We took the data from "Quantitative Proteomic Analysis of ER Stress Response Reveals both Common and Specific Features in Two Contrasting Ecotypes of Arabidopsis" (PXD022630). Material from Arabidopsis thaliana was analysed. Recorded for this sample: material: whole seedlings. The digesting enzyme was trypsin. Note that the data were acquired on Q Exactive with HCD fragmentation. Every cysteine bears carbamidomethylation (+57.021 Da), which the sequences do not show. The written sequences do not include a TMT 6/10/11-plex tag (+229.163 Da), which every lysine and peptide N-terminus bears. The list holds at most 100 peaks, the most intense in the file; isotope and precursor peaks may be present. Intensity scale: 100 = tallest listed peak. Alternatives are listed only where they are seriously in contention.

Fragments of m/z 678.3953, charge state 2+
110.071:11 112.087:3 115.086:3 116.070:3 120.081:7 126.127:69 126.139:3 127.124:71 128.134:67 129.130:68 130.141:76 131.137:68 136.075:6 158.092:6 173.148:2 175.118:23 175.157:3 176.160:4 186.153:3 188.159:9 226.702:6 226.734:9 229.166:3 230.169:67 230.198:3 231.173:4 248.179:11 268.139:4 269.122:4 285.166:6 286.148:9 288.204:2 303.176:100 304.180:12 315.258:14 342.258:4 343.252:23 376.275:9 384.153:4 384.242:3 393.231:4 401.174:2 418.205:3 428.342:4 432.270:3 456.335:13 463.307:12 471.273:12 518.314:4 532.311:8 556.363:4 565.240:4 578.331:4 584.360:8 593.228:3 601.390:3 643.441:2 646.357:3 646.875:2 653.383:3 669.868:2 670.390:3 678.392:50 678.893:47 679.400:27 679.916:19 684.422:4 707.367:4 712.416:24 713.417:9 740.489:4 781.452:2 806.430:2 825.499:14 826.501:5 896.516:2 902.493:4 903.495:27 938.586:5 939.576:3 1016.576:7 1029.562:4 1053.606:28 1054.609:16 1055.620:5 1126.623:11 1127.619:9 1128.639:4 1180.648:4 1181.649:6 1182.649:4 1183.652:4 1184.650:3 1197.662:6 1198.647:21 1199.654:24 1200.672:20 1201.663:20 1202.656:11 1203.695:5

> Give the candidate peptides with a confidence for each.
#1 PGSLQLLDQR, 0.99

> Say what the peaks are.
112.087 immonium R-17; 126.127 reporter; 127.124 reporter; 128.134 reporter; 129.130 reporter; 130.141 reporter; 131.137 reporter; 158.092 y1-17; 175.118 y1; 230.169 cleaved tag; 231.173 cleaved tag 13C; 285.166 y2-18; 286.148 y2-17; 303.176 y2; 304.180 y2 13C; 384.242 b2; 401.174 y3-17; 418.205 y3; 471.273 b3; 556.363 a4; 584.360 b4; 678.392 parent^2+; 678.893 parent^2+ 13C; 679.400 parent^2+ 13C2; 684.422 a5; 712.416 b5; 713.417 b5 13C; 825.499 b6; 826.501 b6 13C; 938.586 b7; 939.576 b7 13C; 1029.562 y9; 1053.606 b8; 1054.609 b8 13C; 1055.620 b8 13C2

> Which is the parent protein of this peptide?
Methylthioribose-1-phosphate isomerase (At2g05830, Q9ZUG4), residues 16 to 25; number of other genes with the same peptide: 3.

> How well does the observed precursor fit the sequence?
Referenced to the computed m/z of 678.3959, the error is -0.8 ppm.